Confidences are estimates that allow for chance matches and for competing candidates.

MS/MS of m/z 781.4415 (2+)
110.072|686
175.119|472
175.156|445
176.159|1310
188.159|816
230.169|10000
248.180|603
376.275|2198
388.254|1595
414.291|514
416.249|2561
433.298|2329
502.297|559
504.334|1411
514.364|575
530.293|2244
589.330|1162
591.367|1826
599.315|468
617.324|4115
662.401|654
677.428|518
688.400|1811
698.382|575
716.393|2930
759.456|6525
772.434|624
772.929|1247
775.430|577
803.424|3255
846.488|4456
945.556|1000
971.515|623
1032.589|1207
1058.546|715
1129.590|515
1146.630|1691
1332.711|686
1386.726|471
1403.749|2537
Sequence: (tmt)-WNSVSPASAGK(tmt)
Estimated probability: 0.99
Modifications: a TMT 6/10/11-plex tag on the N-terminus and a TMT 6/10/11-plex tag on K11
Formula: C64[13C]8H114N16[15N]2O20
Calculated mass: 1560.8666 Da
Backbone bonds with an ion: 10 of 10
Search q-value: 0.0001
From protein: Protein LYRIC (MTDH, Q86UE4)
Protein's organism: Homo sapiens
Residues whose order the peaks leave open: none
Fragment annotation: 376.275 (y1 +K(tmt)); 433.298 (y2 +G); 504.334 (y3 +A); 591.367 (y4 +S); 662.401 (y5 +A); 759.456 (y6 +P); 846.488 (y7 +S); 945.556 (y8 +V); 1032.589 (y9 +S); 1146.630 (y10 +N); 416.249 (b1 +(tmt)-W); 530.293 (b2 +N); 617.324 (b3 +S); 716.393 (b4 +V); 803.424 (b5 +S); 971.515 (b7 +PA); 1058.546 (b8 +S); 1129.590 (b9 +A); 599.315 (b3-H2O); 698.382 (b4-H2O); 388.254 (a1); 502.297 (a2); 589.330 (a3); 688.400 (a4); 775.430 (a5); 772.434 (p-H2O 2+); 772.929 (p-NH3 2+); 230.169 (intact tag)

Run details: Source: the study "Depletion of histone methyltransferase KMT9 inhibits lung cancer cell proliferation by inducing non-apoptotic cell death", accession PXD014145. Sample organism: Homo sapiens. Proteins were subjected to digestion with trypsin. MS/MS on Q Exactive, fragmentation by HCD.